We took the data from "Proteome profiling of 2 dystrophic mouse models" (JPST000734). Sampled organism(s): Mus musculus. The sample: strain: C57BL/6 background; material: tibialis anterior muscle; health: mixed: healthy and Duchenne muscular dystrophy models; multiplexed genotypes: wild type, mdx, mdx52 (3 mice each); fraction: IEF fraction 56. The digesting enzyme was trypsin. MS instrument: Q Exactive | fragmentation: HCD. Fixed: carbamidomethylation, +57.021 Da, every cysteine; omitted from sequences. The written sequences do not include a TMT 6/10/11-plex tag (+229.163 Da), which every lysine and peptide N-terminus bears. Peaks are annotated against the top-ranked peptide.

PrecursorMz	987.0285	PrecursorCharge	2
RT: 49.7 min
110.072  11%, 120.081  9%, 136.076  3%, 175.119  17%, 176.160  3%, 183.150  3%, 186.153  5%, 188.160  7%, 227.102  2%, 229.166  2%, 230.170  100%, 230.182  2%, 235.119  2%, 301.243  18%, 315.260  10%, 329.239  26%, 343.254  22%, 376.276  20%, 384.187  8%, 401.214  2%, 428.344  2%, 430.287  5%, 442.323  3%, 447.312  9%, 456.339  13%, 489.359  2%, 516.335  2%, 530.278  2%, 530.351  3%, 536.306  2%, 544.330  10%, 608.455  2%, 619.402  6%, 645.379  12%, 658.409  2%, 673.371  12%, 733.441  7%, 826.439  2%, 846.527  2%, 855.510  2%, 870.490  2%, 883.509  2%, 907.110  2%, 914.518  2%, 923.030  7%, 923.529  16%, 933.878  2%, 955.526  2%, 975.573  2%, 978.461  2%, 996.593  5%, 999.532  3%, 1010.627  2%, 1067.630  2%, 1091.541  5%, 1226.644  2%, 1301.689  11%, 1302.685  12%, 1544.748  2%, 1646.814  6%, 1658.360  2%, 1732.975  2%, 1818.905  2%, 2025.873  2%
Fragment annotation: 136.076 is imm(Y), 230.170 is whole tag, 315.260 is a1, 343.254 is b1, 376.276 is y1, 428.344 is a2, 430.287 is y2-NH3, 447.312 is y2, 456.339 is b2, 530.351 is y3-CH4SO, 619.402 is b3, 658.409 is y4-CH4SO, 733.441 is b4, 846.527 is b5, 975.573 is b6
Match: LLYNLEM[Oxidation]EQM[Oxidation]AK (99%)
PTMs: oxidation on M7 and oxidation on M10; Calculated mass: 1972.0415 Da; Precursor error: +0.5 ppm; Matched intensity: 44%; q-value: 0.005; Source protein: Brefeldin A-inhibited guanine nucleotide-exchange protein 1 (Arfgef1, G3X9K3); Residues: 906-917; Neutral mass: 1972.042 Da; Order not shown by the fragments: M7-M10